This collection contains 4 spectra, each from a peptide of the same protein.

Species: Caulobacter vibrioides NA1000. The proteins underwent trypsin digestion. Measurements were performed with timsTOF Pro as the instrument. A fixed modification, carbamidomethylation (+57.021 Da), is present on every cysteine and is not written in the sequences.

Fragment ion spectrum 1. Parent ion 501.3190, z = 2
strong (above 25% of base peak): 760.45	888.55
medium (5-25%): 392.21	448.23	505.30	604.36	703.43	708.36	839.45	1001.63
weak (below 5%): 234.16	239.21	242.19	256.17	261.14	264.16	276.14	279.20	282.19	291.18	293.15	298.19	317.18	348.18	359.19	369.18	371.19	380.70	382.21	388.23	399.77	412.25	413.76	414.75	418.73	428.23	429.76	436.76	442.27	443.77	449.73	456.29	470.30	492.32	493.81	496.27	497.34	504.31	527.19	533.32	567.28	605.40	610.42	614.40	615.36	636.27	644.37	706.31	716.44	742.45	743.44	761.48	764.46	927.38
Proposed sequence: IKGVVITSGK
ID confidence: secure, 99%
Peak identities: 392.21: y4; 505.30: y5; 604.36: y6; 703.43: y7; 760.45: y8; 888.55: y9; 242.19: b2; 497.34: b5; 610.42: b6; 742.45: y8-H2O; 743.44: y8-NH3; 492.32: precursor-H2O++; 1001.63: precursor

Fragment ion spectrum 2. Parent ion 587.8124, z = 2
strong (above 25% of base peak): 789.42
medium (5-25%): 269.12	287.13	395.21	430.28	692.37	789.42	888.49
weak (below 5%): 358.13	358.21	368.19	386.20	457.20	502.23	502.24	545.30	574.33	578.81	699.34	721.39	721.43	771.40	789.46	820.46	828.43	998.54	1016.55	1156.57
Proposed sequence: GTQVPFDAAIR
ID confidence: secure, 99%
Peak identities: 430.28: y4; 545.30: y5; 692.37: y6; 789.42: y7; 395.21: y7++; 888.49: y8; 1016.55: y9; 287.13: b3; 386.20: b4; 771.40: y7-H2O; 998.54: y9-H2O; 269.12: b3-H2O; 368.19: b4-H2O; 358.21: a4; 578.81: precursor-H2O++; 502.23: int PFDAA

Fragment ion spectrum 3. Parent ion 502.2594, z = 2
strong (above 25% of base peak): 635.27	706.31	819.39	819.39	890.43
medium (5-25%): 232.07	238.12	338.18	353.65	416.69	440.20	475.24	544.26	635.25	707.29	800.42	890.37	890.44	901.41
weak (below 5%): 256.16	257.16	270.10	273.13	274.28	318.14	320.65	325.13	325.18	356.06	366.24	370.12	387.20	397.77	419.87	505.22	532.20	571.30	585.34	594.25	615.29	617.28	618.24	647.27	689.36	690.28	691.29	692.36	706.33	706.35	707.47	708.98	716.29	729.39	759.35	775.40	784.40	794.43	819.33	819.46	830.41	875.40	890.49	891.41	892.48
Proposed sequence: IALACHYR
ID confidence: secure, 99%
Peak identities: 338.18: y2; 475.24: y3; 635.27: y4; 318.14: y4++; 706.31: y5; 353.65: y5++; 819.39: y6; 890.43: y7; 618.24: y4-NH3; 232.07: int AC; 532.20: int ACHY

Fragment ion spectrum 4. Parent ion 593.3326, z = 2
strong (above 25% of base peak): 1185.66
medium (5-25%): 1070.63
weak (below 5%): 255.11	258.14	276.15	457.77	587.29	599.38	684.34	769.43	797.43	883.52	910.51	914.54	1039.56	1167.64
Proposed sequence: DRPFAPIIEK
ID confidence: secure, 99%
Peak identities: 276.15: y2; 599.38: y5; 914.54: y8; 457.77: y8++; 1070.63: y9; 587.29: b5; 684.34: b6; 797.43: b7; 910.51: b8; 1039.56: b9; 258.14: y2-H2O; 255.11: b2-NH3; 769.43: a7; 1185.66: precursor

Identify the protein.
Multifunctional fatty acid oxidation complex subunit alpha FadJ (CCNA_00074, A0A0H3C4F3).

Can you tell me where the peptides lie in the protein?
IKGVVITSGK (49-58), IALACHYR (127-134), GTQVPFDAAIR (269-279), DRPFAPIIEK (575-584).

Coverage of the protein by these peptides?
Coverage: 39 of 733 residues, 5%.